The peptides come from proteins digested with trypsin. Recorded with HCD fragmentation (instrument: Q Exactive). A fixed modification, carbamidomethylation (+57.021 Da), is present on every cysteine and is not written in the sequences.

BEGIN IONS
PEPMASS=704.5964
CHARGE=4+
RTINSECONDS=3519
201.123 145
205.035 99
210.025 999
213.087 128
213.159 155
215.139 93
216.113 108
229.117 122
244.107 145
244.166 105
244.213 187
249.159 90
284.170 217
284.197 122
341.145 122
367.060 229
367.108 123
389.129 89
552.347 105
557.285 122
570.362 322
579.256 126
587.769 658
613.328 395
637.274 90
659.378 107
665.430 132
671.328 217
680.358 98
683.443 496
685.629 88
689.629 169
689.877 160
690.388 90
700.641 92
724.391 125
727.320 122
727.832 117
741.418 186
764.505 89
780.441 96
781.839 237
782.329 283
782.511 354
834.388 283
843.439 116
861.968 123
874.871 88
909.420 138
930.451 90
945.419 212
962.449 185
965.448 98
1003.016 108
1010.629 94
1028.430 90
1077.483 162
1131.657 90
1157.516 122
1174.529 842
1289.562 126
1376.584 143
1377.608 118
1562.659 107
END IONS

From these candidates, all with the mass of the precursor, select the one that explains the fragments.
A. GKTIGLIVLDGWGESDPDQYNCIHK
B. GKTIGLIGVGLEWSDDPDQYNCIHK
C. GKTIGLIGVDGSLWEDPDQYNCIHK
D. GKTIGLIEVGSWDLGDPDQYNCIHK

Answer: A

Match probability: 99%
What each peak is:
m/z 201.123: LD-CO internal
m/z 213.087: DP internal
m/z 213.159: IV internal
m/z 215.139: TI internal
m/z 216.113: GW-CO internal
m/z 229.117: LD internal
m/z 244.107: GW internal
m/z 284.170: y2+
m/z 284.197: IGL internal
m/z 341.145: PDQ internal
m/z 389.129: GESD internal
m/z 552.347: b6-H2O+
m/z 557.285: y4+
m/z 570.362: b6+
m/z 579.256: y9-NH3++
m/z 587.769: y9++
m/z 665.430: b7-H2O+
m/z 671.328: y5+
m/z 683.443: b7+
m/z 764.505: b8-H2O+
m/z 781.839: y13++
m/z 782.511: b8+
m/z 834.388: y6+
m/z 874.871: y14++
m/z 945.419: y7-NH3+
m/z 962.449: y7+
m/z 1010.629: b10+
m/z 1077.483: y8+
m/z 1157.516: y9-NH3+
m/z 1174.529: y9+
m/z 1289.562: y10+
m/z 1376.584: y11+
m/z 1562.659: y13+